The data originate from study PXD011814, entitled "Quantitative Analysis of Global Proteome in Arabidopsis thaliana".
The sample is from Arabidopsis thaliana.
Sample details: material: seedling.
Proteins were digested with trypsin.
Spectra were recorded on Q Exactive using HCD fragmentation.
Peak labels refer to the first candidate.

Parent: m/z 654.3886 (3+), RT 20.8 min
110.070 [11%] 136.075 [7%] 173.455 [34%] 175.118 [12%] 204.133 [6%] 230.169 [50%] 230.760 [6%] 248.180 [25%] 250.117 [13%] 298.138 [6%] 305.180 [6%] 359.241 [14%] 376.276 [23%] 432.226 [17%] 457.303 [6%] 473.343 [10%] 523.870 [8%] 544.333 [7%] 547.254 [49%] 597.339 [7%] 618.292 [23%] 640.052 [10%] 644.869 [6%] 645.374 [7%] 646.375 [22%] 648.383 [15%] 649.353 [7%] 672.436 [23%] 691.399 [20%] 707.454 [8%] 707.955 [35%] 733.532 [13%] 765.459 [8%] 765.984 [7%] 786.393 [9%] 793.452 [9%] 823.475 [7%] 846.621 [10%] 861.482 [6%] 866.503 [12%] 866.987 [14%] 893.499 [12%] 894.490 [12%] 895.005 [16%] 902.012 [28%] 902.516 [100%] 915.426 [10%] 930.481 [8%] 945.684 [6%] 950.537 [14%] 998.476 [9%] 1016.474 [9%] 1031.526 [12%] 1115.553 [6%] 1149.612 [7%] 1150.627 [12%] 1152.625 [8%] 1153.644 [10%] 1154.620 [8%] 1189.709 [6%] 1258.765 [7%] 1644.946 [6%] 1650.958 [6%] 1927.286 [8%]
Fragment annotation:
y1+ +K(tmt): 376.28
y2+ +K(tmt): 733.53
y3+ +L: 846.62
y4+ +V: 945.68
y4++: 473.34
y5++ +T: 523.87
y8++ +PAE: 672.44
y9++ +A: 707.96
y10++ +D: 765.46
y11+ +D: 1644.95
b2+ +(tmt)-SD: 432.23
b3+ +D: 547.25
b4+ +A: 618.29
b6+ +PA: 786.39
b7+ +E: 915.43
b8+ +T: 1016.47
b9+ +V: 1115.55
b11++ +LK(tmt): 793.45
b8-H2O+: 998.48
precursor-H2O+++: 648.38
internal PAE: 298.14
whole tag: 230.17
Top hit: (tmt)-SDDAPAETVLK(tmt)K(tmt) 0.99
Explained intensity: 39%
Bond coverage: 10 of 11
Measured neutral mass: 1960.144 Da